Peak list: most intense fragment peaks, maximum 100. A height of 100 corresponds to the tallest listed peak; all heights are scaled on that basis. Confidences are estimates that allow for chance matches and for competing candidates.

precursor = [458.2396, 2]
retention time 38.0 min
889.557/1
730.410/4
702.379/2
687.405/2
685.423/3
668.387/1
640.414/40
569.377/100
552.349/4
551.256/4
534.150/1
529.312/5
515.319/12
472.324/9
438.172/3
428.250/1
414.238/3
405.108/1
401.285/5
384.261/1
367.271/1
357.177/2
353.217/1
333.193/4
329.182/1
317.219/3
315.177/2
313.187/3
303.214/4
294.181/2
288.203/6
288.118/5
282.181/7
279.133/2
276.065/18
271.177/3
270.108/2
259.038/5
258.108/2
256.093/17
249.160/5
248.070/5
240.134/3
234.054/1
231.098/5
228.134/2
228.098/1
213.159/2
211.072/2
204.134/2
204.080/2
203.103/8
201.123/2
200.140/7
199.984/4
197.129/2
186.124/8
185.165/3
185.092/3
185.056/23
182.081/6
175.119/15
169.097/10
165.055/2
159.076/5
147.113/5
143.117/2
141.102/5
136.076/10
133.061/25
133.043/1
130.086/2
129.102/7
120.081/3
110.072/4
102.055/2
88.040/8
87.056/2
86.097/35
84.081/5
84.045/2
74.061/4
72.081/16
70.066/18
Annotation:
- 70.066: Imm-P
- 86.097: Imm-L/I
- 88.040: a1+
- 133.043: Imm-C(cam)
- 141.102: AP-CO internal
- 169.097: AP internal
- 175.119: y1+
- 240.134: APA internal
- 248.070: a2+
- 271.177: y2-NH3+
- 276.065: b2+
- 282.181: PAI internal
- 288.203: y2+
- 353.217: APAI internal
- 384.261: y3-NH3+
- 401.285: y3+
- 472.324: y4+
- 552.349: y5-NH3+
- 569.377: y5+
- 640.414: y6+
Top hit: DC[+57.0215]APAILR
Reliability: high
Chemical formula: C38H66N12O12S
Precursor mass error: +0.3 ppm
Cleavages seen: 6 of 7
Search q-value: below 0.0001
From protein: AAA family ATPase (FUT82_11425, A0A0B7GT59)
Measured neutral mass: 914.465 Da
Stretches of unproven order: D1-C2

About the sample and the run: Conditions of this sample: organism: Treponema phagedenis; material: cell pellet. Enzymatic digestion was performed using trypsin. Instrument: Q Exactive.